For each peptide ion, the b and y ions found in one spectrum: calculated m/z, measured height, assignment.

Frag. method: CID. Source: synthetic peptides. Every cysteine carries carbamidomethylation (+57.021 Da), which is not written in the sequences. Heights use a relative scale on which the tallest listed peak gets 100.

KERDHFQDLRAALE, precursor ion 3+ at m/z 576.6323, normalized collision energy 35
BEGIN PEAKS
258.145 2 <b2>,
261.145 10 <y2>,
265.140 1 <b4^2+>,
280.164 1 <y5^2+>,
332.182 1 <y3>,
333.670 9 <b5^2+>,
336.706 1 <y6^2+>,
394.219 5 <y7^2+>,
403.219 2 <y4>,
407.204 24 <b6^2+>,
414.246 3 <b3>,
458.248 4 <y8^2+>,
471.233 15 <b7^2+>,
528.747 33 <b8^2+>,
529.273 54 <b4>,
531.783 10 <y9^2+>,
559.320 33 <y5>,
585.289 3 <b9^2+>,
600.312 27 <y10^2+>,
657.826 2 <y11^2+>,
663.339 7 <b10^2+>,
666.332 24 <b5>,
672.404 48 <y6>,
698.858 4 <b11^2+>,
734.376 49 <b12^2+>,
735.876 22 <y12^2+>,
787.431 42 <y7>,
790.918 100 <b13^2+>,
800.397 39 <y13^2+>,
813.400 4 <b6>,
915.489 31 <y8>,
941.459 1 <b7>,
1056.486 5 <b8>,
1062.558 6 <y9>,
1169.570 1 <b9>,
1199.617 2 <y10>,
1314.644 1 <y11>
END PEAKS

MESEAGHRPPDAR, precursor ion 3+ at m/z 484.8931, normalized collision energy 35
BEGIN PEAKS
175.119 2 <y1>,
181.095 1 <y3^2+>,
229.622 1 <y4^2+>,
246.156 36 <y2>,
261.090 13 <b2>,
278.148 1 <y5^2+>,
348.122 2 <b3>,
356.198 2 <y6^2+>,
361.183 1 <y3>,
371.645 1 <b7^2+>,
424.728 2 <y7^2+>,
449.695 6 <b8^2+>,
453.239 9 <y8^2+>,
458.236 3 <y4>,
477.165 2 <b4>,
488.757 1 <y9^2+>,
498.222 1 <b9^2+>,
548.202 1 <b5>,
553.279 6 <y10^2+>,
555.289 4 <y5>,
596.794 100 <y11^2+>,
604.262 56 <b11^2+>,
605.224 7 <b6>,
661.316 36 <y12^2+>,
711.390 1 <y6>,
742.282 1 <b7>,
898.384 2 <b8>
END PEAKS

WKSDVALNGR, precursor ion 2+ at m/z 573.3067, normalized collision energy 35
BEGIN PEAKS
175.119 1 <y1>,
232.140 1 <y2>,
315.182 13 <b2>,
315.190 13 <y6^2+>,
346.183 4 <y3>,
372.704 1 <y7^2+>,
402.214 4 <b3>,
416.220 1 <y8^2+>,
459.267 8 <y4>,
480.267 9 <y9^2+>,
486.251 4 <b9^2+>,
517.241 6 <b4>,
530.305 19 <y5>,
616.309 6 <b5>,
629.373 12 <y6>,
687.346 3 <b6>,
744.400 14 <y7>,
800.430 2 <b7>,
831.432 100 <y8>,
914.473 1 <b8>,
959.527 2 <y9>,
971.495 2 <b9>
END PEAKS

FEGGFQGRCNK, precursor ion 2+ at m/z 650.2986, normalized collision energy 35
BEGIN PEAKS
261.156 1 <y2>,
277.118 8 <b2>,
317.658 1 <y5^2+>,
334.140 3 <b3>,
381.687 1 <y6^2+>,
391.161 3 <b4>,
421.186 4 <y3>,
440.209 1 <b8^2+>,
455.222 3 <y7^2+>,
483.732 8 <y8^2+>,
512.243 100 <y9^2+>,
520.224 3 <b9^2+>,
538.230 2 <b5>,
576.764 8 <y10^2+>,
577.246 11 <b10^2+>,
577.287 11 <y4>,
634.309 27 <y5>,
666.288 1 <b6>,
723.310 1 <b7>,
762.368 15 <y6>,
879.411 7 <b8>,
909.436 7 <y7>,
966.457 3 <y8>,
1023.479 19 <y9>,
1039.441 5 <b9>,
1152.521 2 <y10>,
1153.484 11 <b10>
END PEAKS

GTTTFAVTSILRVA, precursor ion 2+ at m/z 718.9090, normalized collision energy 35
BEGIN PEAKS
260.124 1 <b3>,
345.224 7 <y3>,
361.172 1 <b4>,
380.240 1 <y7^2+>,
458.309 12 <y4>,
508.240 3 <b5>,
538.827 2 <y10^2+>,
571.393 5 <y5>,
579.277 4 <b6>,
589.351 3 <y11^2+>,
624.851 100 <b12^2+>,
658.425 9 <y6>,
674.385 76 <b13^2+>,
678.346 7 <b7>,
690.398 9 <y13^2+>,
759.472 8 <y7>,
779.393 7 <b8>,
858.541 5 <y8>,
866.425 4 <b9>,
929.578 6 <y9>,
979.509 4 <b10>,
1076.646 1 <y10>,
1092.594 7 <b11>,
1177.694 1 <y11>,
1248.695 18 <b12>,
1278.742 1 <y12>
END PEAKS

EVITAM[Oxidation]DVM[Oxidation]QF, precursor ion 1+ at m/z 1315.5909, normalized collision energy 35
BEGIN PEAKS
441.180 32 <y3>,
443.250 2 <b4>,
514.287 4 <b5>,
540.249 7 <y4>,
655.276 9 <y5>,
661.323 17 <b6>,
776.349 26 <b7>,
802.311 49 <y6>,
873.348 46 <y7>,
875.418 84 <b8>,
974.396 94 <y8>,
1022.453 50 <b9>,
1087.480 55 <y9>,
1150.512 100 <b10>,
1186.548 1 <y10>
END PEAKS

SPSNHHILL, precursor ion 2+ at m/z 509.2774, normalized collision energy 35
BEGIN PEAKS
185.092 1 <b2>,
245.186 13 <y2>,
248.168 1 <y4^2+>,
262.117 1 <b5^2+>,
272.124 1 <b3>,
330.646 1 <b6^2+>,
358.270 2 <y3>,
373.719 11 <y6^2+>,
386.167 2 <b4>,
387.188 28 <b7^2+>,
417.235 9 <y7^2+>,
443.730 100 <b8^2+>,
465.761 6 <y8^2+>,
495.329 5 <y4>,
523.226 1 <b5>,
632.388 2 <y5>,
660.285 9 <b6>,
746.431 2 <y6>,
773.369 27 <b7>,
833.463 3 <y7>,
886.453 2 <b8>,
930.516 1 <y8>
END PEAKS

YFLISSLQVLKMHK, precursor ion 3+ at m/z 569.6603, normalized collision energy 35
BEGIN PEAKS
208.110 1 <y3^2+>,
272.157 1 <y4^2+>,
284.172 5 <y2>,
311.139 16 <b2>,
328.699 2 <y5^2+>,
378.233 1 <y6^2+>,
415.212 3 <y3>,
424.223 7 <b3>,
442.263 2 <y7^2+>,
542.321 20 <y9^2+>,
543.307 7 <y4>,
585.837 27 <y10^2+>,
624.339 2 <b5>,
642.379 27 <y11^2+>,
646.884 2 <b11^2+>,
656.391 2 <y5>,
698.921 100 <y12^2+>,
711.371 3 <b6>,
712.405 7 <b12^2+>,
755.460 2 <y6>,
772.455 8 <y13^2+>,
824.455 1 <b7>,
883.518 1 <y7>,
952.514 1 <b8>,
996.602 1 <y8>,
1051.582 1 <b9>,
1083.634 1 <y9>,
1164.666 1 <b10>,
1170.666 1 <y10>
END PEAKS

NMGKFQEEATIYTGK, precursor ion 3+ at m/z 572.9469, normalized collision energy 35
BEGIN PEAKS
204.134 1 <y2>,
216.107 1 <b4^2+>,
234.626 1 <y4^2+>,
246.091 7 <b2>,
291.168 1 <y5^2+>,
303.112 1 <b3>,
305.182 2 <y3>,
341.692 2 <y6^2+>,
353.671 1 <b6^2+>,
377.211 1 <y7^2+>,
418.192 1 <b7^2+>,
431.207 1 <b4>,
441.732 1 <y8^2+>,
468.245 10 <y4>,
482.713 3 <b8^2+>,
506.253 1 <y9^2+>,
518.232 6 <b9^2+>,
568.756 1 <b10^2+>,
578.276 1 <b5>,
581.329 5 <y5>,
625.298 1 <b11^2+>,
643.817 2 <y11^2+>,
682.377 12 <y6>,
706.334 2 <b6>,
706.829 2 <b12^2+>,
736.375 100 <y13^2+>,
753.414 70 <y7>,
757.353 2 <b13^2+>,
801.895 3 <y14^2+>,
835.377 1 <b7>,
882.457 2 <y8>,
964.419 1 <b8>,
1011.499 1 <y9>,
1035.456 1 <b9>,
1136.504 1 <b10>,
1286.626 1 <y11>
END PEAKS